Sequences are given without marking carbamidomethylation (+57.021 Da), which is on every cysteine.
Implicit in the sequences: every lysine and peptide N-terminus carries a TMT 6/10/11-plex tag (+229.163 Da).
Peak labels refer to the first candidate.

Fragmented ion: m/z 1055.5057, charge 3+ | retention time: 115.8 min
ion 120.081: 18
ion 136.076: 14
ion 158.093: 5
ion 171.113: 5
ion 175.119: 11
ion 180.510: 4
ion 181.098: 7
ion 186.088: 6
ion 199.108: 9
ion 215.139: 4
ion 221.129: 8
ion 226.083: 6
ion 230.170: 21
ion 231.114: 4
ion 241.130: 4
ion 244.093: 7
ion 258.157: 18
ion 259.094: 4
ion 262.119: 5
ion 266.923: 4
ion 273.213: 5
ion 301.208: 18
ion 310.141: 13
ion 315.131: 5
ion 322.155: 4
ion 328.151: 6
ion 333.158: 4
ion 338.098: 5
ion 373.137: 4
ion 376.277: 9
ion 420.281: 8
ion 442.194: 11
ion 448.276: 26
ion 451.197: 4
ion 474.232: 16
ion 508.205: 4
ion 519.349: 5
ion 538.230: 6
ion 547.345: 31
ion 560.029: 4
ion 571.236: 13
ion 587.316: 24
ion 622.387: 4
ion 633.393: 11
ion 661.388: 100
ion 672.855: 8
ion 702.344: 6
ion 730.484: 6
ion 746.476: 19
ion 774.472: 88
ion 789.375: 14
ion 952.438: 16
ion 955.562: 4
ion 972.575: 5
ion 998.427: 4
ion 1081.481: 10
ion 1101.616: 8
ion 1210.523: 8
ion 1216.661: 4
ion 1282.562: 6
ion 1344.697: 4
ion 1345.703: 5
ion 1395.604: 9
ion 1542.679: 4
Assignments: b4 = 661.388; b5 = 774.472; b3 = 547.345; b2 = 448.276; y5-CH4SO = 587.316; tag ion = 230.170; a5 = 746.476; imm F = 120.081; b1 = 301.208; y2-CH4SO = 258.157; y4-CH4SO = 474.232; y8-CH4SO = 952.438; y7-CH4SO = 789.375; imm Y = 136.076; internal PTE-H2O = 310.141; internal PTENE = 571.236; y1 = 175.119; internal PTEN = 442.194; a4 = 633.393; y9-CH4SO = 1081.481; internal PT = 199.108; y12-CH4SO = 1395.604; a2 = 420.281; b8 = 1101.616; y10-CH4SO = 1210.523; internal PT-H2O = 181.098; internal EN = 244.093; internal PTE = 328.151; internal EN-H2O = 226.083; internal NA = 186.088; y4 = 538.230; y6-CH4SO = 702.344; a3 = 519.349; internal FN = 262.119; b7 = 972.575; b10 13C = 1345.703; y1-NH3 = 158.093; internal PT-CO = 171.113; a1 = 273.213; internal NAE = 315.131; b10 = 1344.697; internal FNA = 333.158; internal LT = 215.139; y13-CH4SO = 1542.679; internal EE = 259.094; internal ENE = 373.137; y2 = 322.155; y3 = 451.197; y8-H2O = 998.427
Best hit: AFVNLPTENELTFNAEEYSDISEM(+15.99)R
Confidence: confident, 99%
PTMs: oxidation on M24 | Elemental formula: C135[13C]4H211N32[15N]O49S | Explained intensity: 89% | Cleavages seen: 12 of 24 | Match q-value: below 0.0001 | Protein: Nck-associated protein 1 (Nckap1, P28660) | Measured neutral mass: 3163.495 Da | Residues the ladder does not order: P6-T7, N9-E10, L11-I21

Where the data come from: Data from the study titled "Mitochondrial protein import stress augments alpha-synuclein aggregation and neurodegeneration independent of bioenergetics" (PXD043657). The sample was taken from Mus musculus. Conditions of this sample: material: spinal cord, Triton X-100 insoluble fraction; extract: 0.5% Triton X-100 insoluble fraction. Enzymatic digestion was performed using trypsin. The experiment used Orbitrap Fusion Lumos as its mass spectrometer.